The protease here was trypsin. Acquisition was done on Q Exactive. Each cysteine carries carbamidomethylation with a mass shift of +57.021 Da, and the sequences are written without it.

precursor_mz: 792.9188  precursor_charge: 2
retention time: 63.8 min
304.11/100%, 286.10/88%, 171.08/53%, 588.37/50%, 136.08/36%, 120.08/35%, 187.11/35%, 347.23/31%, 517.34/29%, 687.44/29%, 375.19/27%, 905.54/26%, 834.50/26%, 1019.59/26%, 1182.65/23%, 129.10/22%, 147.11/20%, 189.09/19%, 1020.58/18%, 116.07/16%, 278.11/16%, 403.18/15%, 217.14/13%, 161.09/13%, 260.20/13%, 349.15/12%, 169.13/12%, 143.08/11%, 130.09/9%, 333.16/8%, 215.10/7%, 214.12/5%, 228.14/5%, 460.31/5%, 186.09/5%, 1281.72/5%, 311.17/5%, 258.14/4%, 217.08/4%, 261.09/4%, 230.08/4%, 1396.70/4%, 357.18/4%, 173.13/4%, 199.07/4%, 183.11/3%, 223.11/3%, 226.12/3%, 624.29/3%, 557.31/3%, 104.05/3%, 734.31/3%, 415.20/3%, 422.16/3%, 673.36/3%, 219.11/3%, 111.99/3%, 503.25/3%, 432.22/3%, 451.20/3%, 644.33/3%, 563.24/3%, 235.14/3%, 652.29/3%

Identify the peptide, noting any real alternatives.
STDVYNAFVAGLSLK
Est. probability: 99%

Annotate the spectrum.
147.11 y1+ +K | 260.20 y2+ +L | 347.23 y3+ +S | 460.31 y4+ +L | 517.34 y5+ +G | 588.37 y6+ +A | 687.44 y7+ +V | 834.50 y8+ +F | 905.54 y9+ +A | 1019.59 y10+ +N | 1182.65 y11+ +Y | 1281.72 y12+ +V | 189.09 b2+ +ST | 304.11 b3+ +D | 403.18 b4+ +V | 129.10 y1-H2O+ | 130.09 y1-NH3+ | 171.08 b2-H2O+ | 286.10 b3-H2O+ | 734.31 b7-NH3+ | 161.09 a2+ | 375.19 a4+ | 186.09 int NA | 187.11 int DV-CO | 199.07 int TD-H2O | 215.10 int DV | 217.08 int TD | 219.11 int AF | 228.14 int VAG | 258.14 int GLS | 278.11 int YN | 333.16 int NAF | 349.15 int YNA | 432.22 int NAFV | 120.08 Imm-F | 136.08 Imm-Y